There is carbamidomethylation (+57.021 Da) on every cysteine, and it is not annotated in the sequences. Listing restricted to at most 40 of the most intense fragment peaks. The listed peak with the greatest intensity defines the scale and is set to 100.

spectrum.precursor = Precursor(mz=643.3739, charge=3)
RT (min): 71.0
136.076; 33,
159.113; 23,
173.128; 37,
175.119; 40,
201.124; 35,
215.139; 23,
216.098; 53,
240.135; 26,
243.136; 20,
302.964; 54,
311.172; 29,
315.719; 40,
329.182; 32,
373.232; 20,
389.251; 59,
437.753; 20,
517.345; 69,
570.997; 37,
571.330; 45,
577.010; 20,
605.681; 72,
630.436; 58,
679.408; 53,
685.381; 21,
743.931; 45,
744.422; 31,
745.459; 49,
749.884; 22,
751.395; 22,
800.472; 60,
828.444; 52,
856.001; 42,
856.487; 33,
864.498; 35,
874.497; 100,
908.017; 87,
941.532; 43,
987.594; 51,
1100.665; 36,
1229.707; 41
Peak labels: 874.497 -> y_7; 908.017 -> y_15²⁺; 605.681 -> y_15³⁺; 517.345 -> y_4; 800.472 -> y_13²⁺; 389.251 -> y_3; 630.436 -> y_5; 679.408 -> y_11²⁺; 216.098 -> internal SQ; 828.444 -> b_7; 987.594 -> y_8; 745.459 -> y_6; 743.931 -> y_12²⁺; 941.532 -> b_8; 1229.707 -> y_10; 175.119 -> y_1; 315.719 -> y_5²⁺; 173.128 -> a_2; 1100.665 -> y_9; 201.124 -> b_2; 864.498 -> y_14²⁺; 856.487 -> y_7-H2O; 329.182 -> b_3; 311.172 -> b_3-H2O; 215.139 -> internal TL; 243.136 -> internal LE; 437.753 -> y_7²⁺; 373.232 -> y_6²⁺
First choice: ISQLEKELIEDLKTLR (confidence 99%)
Mods: none
Calculated mass: 1927.0990 Da
Matched intensity: 77%
Backbone bonds with an ion: 14 of 15
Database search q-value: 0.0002
Protein: MAX gene-associated protein (MGA, Q8IWI9)
Residues: 703-718
Order not fixed by the main ion series: T14-L15

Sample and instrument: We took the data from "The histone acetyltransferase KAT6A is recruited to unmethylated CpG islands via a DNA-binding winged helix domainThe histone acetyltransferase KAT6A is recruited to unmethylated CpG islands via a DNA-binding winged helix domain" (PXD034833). The sample was prepared from Homo sapiens. Experimental condition: strain: HEK293; material: cells; extract: FLAG immunoprecipitation. Proteins were subjected to digestion with trypsin. Instrument and fragmentation method: Q Exactive HF, HCD.